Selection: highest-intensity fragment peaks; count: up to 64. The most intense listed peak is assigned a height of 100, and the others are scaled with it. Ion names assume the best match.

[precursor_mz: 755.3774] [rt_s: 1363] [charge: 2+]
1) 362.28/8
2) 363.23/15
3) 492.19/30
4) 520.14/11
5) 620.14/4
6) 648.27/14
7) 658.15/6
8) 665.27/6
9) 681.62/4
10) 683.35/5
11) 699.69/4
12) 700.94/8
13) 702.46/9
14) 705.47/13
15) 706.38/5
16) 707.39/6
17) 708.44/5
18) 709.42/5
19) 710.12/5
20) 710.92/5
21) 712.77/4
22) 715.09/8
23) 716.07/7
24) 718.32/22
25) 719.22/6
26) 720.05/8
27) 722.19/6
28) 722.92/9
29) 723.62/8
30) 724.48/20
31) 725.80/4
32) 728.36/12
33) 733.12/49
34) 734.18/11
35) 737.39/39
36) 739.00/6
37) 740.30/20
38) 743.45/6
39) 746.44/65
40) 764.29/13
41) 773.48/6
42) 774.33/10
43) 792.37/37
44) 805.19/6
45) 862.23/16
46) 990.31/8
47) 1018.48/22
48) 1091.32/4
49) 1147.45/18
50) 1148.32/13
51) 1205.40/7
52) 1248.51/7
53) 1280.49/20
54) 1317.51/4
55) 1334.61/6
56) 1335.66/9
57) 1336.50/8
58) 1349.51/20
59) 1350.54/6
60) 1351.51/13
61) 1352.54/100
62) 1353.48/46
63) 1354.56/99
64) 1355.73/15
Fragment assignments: 363.23 is y3 | 718.32 is y6 | 805.19 is y7 | 862.23 is y8 | 990.31 is y9 | 1091.32 is y10 | 362.28 is b1 | 520.14 is b3 | 648.27 is b4 | 705.47 is b5 | 792.37 is b6 | 1018.48 is b8 | 1147.45 is b9 | 1248.51 is b10 | 1335.66 is b11 | 774.33 is b6-H2O | 1317.51 is b11-H2O | 492.19 is y4 or a3 | 746.44 is parent-H2O²⁺ | 706.38 is b5 iso1 | 719.22 is y6 iso1 | 1336.50 is b11 iso1
Rank 1: (tmtpro)-GGTQGSPEETSR
How sure: secure, 99%
Elemental formula: C54[13C]7H101N17[15N]2O25; Share of listed intensity explained: 34%; Bonds covered: 10 of 11; Protein: Transmembrane protein 143 (TMEM143, Q96AN5); Residues: 381-392; Organism: Homo sapiens; Precursor neutral mass: 1508.740 Da; Peptide ends: one end was not made by the enzyme; Residues whose order the peaks leave open: P7-E8

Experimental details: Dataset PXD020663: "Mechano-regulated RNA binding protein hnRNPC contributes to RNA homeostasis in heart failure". The sample was sourced from Homo sapiens. FASP tryptic digestion, TMTpro 16-plex or TMT 10-plex labelling, basic reversed-phase prefractionation into 10 concatenated fractions, nanoLC on C18 Orbitrap Fusion Lumos, data-dependent SPS-MS3 reporter quantitation. Enzyme: trypsin. Recorded with CID fragmentation (instrument: Orbitrap Fusion Lumos). Fragment tolerance: 0.5 m/z.